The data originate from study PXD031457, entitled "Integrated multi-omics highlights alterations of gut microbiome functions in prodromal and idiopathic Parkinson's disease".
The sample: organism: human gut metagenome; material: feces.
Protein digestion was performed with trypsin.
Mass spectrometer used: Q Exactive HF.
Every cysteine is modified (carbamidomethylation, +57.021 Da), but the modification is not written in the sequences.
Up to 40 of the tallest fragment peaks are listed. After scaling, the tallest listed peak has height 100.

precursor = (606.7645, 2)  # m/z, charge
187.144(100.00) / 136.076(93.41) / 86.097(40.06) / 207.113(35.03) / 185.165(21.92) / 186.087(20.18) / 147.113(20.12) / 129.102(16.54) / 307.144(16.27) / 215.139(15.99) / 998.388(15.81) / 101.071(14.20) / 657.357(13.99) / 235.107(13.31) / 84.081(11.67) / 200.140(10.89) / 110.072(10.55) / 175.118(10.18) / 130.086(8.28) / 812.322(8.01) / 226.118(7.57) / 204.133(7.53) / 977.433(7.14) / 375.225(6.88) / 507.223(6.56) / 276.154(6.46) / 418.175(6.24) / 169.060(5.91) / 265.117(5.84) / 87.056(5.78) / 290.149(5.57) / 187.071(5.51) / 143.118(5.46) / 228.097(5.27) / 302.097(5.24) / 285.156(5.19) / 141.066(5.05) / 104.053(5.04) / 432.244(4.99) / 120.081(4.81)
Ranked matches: {"TIADSSMAECK": "secure"}
PTMs: only the fixed ones; Elemental formula: C47H81N13O20S2; Error: -1.5 ppm; Backbone bonds with an ion: 5 of 10
Fragment ions: 84.081: immonium K-NH3, 86.097: immonium L/I, 104.053: immonium M, 129.102: y1-H2O, 130.086: y1-NH3, 147.113: y1, 187.144: a2, 215.139: b2, 307.144: y2, 418.175: y3-H2O, 507.223: y4, 812.322: y7, 998.388: y9